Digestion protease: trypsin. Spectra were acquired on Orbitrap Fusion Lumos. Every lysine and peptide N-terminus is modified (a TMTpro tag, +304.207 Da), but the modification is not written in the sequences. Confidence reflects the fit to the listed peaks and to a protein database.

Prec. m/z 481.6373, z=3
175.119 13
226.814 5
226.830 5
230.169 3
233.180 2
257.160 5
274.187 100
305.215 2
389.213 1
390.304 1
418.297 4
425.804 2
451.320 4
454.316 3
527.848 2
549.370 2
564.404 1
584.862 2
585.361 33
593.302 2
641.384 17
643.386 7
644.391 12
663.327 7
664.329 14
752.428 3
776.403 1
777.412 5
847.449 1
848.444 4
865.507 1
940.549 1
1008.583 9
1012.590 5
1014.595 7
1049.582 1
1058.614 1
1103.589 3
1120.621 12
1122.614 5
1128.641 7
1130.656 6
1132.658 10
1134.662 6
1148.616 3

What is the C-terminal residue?
Arginine [R].

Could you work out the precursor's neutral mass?
Taking the proton mass 1.00728 off the m/z and then multiplying by 3 gives 1441.890 Da.

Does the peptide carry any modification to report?
None.

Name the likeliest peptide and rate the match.
LKGFDVR
Est. probability: 99%

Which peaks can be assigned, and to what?
* 274.187 = y_2+
* 585.361 = b_5++
* 175.119 = y_1+
* 1008.583 = y_6-NH3+
* 257.160 = y_2-NH3+
* 418.297 = b_1+
* 454.316 = b_3++
* 752.428 = internal KGFD
* 305.215 = whole tag
* 425.804 = b_2++
* 527.848 = b_4++
* 593.302 = y_5+
* 390.304 = a_1+
* 389.213 = y_3+

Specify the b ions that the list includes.
b1, b2, b3, b4 and b5.

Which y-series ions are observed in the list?
y1, y2, y3 and y5.

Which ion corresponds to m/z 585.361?
Peak m/z 585.361 -> b_5++: the first 5 residues (LKGFD), charge 2+.